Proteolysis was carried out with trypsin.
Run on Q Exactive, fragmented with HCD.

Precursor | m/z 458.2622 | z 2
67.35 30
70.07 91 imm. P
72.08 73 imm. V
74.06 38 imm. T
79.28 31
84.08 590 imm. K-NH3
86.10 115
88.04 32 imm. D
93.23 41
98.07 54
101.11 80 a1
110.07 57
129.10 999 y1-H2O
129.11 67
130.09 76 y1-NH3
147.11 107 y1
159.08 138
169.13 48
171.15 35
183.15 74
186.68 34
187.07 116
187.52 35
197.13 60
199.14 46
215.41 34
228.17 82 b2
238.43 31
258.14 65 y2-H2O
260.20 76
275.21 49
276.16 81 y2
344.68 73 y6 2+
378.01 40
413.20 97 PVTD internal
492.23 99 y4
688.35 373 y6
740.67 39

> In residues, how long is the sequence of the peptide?
Peptide length = 8 residues.

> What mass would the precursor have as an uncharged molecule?
914.510 Da, obtained as 2 × (m/z − 1.00728).

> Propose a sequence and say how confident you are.
1) KVPVTDEK, high, 98%

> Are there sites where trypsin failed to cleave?
1 (after K1).

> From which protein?
Electron transfer flavoprotein FAD-binding domain protein (etfA, B0MCQ6, Anaerostipes caccae), residues 192 to 199.

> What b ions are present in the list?
b2.